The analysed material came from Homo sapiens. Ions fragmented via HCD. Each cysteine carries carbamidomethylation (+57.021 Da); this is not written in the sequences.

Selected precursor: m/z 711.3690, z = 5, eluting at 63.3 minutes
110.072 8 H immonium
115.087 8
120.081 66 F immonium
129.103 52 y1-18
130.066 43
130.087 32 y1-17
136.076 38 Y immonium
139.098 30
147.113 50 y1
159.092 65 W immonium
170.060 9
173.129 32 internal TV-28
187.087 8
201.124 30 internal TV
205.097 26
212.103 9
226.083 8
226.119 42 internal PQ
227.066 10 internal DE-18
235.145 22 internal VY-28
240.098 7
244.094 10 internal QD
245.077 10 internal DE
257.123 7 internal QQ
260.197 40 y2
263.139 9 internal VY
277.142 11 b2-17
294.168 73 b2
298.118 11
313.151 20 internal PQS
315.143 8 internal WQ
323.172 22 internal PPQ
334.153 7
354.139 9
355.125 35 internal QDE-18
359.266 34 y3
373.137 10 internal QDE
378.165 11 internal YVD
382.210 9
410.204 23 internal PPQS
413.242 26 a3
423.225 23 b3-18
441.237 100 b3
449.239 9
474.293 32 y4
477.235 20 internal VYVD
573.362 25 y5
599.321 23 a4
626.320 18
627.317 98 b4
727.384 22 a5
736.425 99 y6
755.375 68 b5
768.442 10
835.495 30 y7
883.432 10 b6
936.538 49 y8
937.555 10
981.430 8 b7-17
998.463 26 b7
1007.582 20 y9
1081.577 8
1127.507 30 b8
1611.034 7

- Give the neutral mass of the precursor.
  M = (m/z − 1.00728) × 5 = 3551.809 Da.

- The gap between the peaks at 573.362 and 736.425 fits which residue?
  Here the gap is 163.063, a match for tyrosine (Y) with its residue mass of 163.063.

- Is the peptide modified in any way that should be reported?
  No modification to report.

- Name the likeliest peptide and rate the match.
  RHFWQQDEPPQSPWDRVKDLATVYVDVLK
Estimated confidence: 99%

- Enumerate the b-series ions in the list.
  b2, b3, b4, b5, b6, b7 and b8.

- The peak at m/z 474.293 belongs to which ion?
  m/z 474.293 is y4: the last 4 residues (DVLK), charge 1+.

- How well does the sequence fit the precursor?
  The calculated m/z is 711.3663, so the error is +3.8 ppm.